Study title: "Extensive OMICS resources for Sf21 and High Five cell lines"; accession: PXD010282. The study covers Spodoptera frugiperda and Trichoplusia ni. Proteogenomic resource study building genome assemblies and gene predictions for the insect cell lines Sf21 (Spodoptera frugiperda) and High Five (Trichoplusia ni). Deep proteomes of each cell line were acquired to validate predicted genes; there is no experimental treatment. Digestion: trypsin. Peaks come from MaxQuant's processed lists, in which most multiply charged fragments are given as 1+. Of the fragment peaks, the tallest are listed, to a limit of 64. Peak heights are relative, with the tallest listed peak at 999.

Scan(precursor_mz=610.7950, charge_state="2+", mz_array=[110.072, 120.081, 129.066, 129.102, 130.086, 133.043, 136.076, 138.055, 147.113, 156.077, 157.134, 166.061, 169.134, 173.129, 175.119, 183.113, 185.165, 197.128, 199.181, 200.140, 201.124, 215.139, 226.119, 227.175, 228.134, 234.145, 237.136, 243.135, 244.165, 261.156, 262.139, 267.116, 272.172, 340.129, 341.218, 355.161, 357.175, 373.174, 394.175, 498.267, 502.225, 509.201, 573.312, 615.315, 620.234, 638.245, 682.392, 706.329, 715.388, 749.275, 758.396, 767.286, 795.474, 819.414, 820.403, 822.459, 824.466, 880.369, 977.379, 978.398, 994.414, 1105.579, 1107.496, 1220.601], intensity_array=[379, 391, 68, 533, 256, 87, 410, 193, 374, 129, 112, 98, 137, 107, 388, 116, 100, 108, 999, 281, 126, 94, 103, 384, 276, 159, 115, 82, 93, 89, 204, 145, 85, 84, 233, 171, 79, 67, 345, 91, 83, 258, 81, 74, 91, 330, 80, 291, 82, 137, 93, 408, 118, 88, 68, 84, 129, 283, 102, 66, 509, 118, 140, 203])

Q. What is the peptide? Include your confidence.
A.
1. ILNLEEDC[+57.0215]SK 99%

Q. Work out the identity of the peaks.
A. 147.113 y1; 234.145 y2; 394.175 y3; 509.201 y4; 638.245 y5; 767.286 y6; 880.369 y7; 994.414 y8; 1107.496 y9; 227.175 b2; 341.218 b3; 129.102 y1-H2O; 130.086 y1-NH3; 620.234 y5-H2O; 749.275 y6-H2O; 977.379 y8-NH3; 199.181 a2; 200.140 int(LN-CO); 215.139 int(LE-CO); 228.134 int(LN); 243.135 int(LE); 357.175 int(NLE); 133.043 Imm-C(cam)

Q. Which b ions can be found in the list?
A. b2 and b3.

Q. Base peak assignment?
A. m/z 199.181: a2, the first 2 residues (IL), charge 1+, minus CO.